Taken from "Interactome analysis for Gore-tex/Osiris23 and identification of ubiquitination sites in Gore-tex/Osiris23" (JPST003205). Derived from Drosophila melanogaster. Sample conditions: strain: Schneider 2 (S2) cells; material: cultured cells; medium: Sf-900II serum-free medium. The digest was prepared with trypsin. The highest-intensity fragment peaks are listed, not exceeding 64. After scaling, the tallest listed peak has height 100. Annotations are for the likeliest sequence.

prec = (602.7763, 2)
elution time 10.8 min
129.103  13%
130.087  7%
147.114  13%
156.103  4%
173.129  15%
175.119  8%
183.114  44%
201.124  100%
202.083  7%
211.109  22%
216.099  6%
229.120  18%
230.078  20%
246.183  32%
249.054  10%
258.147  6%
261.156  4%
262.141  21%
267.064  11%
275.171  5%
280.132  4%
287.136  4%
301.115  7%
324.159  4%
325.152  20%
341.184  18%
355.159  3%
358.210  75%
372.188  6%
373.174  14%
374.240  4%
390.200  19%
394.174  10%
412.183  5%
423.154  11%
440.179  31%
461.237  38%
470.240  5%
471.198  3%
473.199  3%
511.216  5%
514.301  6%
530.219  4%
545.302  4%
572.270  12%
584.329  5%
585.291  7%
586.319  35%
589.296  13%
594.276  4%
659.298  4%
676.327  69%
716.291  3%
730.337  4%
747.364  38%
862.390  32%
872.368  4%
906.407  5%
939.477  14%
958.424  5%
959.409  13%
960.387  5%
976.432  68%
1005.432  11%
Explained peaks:
ion	m/z
y1	147.11
y2	262.14
y3	390.20
y4	461.24
y5	589.30
y6	676.33
y7	747.36
y8	862.39
y9	976.43
b2	229.12
y1-18	129.10
y1-17	130.09
y3-18	372.19
y3-17	373.17
y5-17	572.27
y6-17	659.30
y7-17	730.34
y9-18	958.42
y9-17	959.41
b2-18	211.11
b3-18	325.15
b4-18	440.18
b5-18	511.22
a2	201.12
internal ND-28	202.08
internal SQ	216.10
internal ND	230.08
internal ASQ	287.14
internal NDA	301.12
Putative IDs:
#1 EVNDASQAQDK, secure
Mods: none; Elemental formula: C47H77N15O22; Monoisotopic mass: 1203.5368 Da; Error: +1.1 ppm; Bond coverage: 9 of 10; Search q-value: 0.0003; Protein: Anillin (scra, Q9V4P1); Protein positions: 843-853; Stretches of unproven order: E1-V2